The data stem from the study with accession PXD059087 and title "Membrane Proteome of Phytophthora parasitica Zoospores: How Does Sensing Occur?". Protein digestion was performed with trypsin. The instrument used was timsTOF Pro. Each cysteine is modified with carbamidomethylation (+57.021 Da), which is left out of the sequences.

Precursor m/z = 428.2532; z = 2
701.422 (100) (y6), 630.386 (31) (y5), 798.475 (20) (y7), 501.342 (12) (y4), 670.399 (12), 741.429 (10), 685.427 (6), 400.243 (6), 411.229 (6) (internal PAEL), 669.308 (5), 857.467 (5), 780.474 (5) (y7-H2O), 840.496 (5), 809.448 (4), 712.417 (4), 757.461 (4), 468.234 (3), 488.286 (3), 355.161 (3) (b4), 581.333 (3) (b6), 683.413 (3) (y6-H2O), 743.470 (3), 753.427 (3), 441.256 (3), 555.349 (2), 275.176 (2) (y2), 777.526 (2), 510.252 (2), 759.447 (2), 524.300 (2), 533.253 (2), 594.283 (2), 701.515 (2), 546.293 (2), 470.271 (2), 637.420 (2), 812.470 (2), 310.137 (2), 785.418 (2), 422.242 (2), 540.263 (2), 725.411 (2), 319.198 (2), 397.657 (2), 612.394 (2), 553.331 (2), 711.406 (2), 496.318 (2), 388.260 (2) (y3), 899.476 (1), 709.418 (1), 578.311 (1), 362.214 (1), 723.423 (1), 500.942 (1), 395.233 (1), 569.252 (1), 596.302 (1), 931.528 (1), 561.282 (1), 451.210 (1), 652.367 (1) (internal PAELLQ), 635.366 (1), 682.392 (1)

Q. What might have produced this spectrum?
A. GPAELLQK (99%)

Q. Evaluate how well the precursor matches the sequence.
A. The calculated m/z is 428.2504, so the error is +6.6 ppm.

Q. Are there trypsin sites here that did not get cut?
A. Zero missed sites.

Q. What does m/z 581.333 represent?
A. The peak at m/z 581.333 is assigned to b6, which represents the first 6 residues (GPAELL), charge 1+.

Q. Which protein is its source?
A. Acyl-CoA dehydrogenase (L915_01971, W2HIV8), residues 487 to 494; the same sequence is also encoded elsewhere (other genes: 1).